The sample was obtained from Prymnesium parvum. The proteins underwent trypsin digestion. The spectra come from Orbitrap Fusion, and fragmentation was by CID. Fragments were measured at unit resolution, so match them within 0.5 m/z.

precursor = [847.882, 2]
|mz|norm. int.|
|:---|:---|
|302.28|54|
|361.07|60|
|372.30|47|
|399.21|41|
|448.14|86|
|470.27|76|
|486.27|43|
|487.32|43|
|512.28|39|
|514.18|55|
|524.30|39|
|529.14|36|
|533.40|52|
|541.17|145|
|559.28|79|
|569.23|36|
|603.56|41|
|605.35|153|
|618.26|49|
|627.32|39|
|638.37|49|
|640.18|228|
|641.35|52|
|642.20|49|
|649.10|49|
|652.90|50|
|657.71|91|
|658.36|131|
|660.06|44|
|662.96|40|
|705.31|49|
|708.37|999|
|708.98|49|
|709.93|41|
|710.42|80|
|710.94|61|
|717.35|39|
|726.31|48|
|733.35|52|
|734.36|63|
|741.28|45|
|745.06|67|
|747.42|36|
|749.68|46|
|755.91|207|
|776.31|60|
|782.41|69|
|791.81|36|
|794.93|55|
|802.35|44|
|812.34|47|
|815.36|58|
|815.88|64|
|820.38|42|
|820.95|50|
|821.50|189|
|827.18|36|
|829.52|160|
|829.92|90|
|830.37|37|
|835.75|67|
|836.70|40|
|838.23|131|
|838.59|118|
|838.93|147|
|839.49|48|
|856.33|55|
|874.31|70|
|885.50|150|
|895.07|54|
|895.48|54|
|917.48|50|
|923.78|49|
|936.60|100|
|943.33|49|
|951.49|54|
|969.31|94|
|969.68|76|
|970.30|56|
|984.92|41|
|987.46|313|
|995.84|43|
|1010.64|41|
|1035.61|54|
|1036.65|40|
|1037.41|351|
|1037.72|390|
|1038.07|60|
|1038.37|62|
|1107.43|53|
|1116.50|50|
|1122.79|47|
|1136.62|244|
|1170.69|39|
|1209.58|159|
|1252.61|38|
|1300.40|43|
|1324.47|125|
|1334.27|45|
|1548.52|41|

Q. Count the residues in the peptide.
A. 14 residues.

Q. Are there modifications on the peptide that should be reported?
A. None to report.

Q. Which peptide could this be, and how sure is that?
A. EENDAVTDLPYSWR, 99%

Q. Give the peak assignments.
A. 448.14 [y3]; 708.37 [y5]; 821.50 [y6]; 936.60 [y7]; 1037.72 [y8]; 1136.62 [y9]; 559.28 [b5]; 658.36 [b6]; 874.31 [b8]; 987.46 [b9]; 470.27 [b4-H2O]; 541.17 [b5-H2O]; 640.18 [b6-H2O]; 741.28 [b7-H2O]; 856.33 [b8-H2O]; 838.93 [parent-H2O++]